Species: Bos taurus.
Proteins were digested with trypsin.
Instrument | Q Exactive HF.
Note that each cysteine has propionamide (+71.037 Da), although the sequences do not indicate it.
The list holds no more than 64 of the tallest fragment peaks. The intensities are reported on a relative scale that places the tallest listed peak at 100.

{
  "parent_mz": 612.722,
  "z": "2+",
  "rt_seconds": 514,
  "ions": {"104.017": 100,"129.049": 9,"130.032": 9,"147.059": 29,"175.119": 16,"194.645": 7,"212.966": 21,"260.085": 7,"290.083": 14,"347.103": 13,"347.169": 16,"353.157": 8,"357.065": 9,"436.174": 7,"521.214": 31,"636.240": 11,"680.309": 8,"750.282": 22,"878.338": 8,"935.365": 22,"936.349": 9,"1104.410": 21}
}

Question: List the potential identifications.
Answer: CDGQNDCGDR (prob. 0.99)

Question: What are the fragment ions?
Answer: a1 (147.06) | y1 (175.12) | b2 (290.08) | b3 (347.10) | y3 (347.17) | y4 (521.21) | y5 (636.24) | y6 (750.28) | y7 (878.34) | y8 (935.37)

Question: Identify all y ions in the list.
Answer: y1, y3, y4, y5, y6, y7 and y8.

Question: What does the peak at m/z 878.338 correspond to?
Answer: The ion observed at m/z 878.338 is y7. It represents the last 7 residues (QNDCGDR), charge 1+.

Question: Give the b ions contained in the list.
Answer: b2 and b3.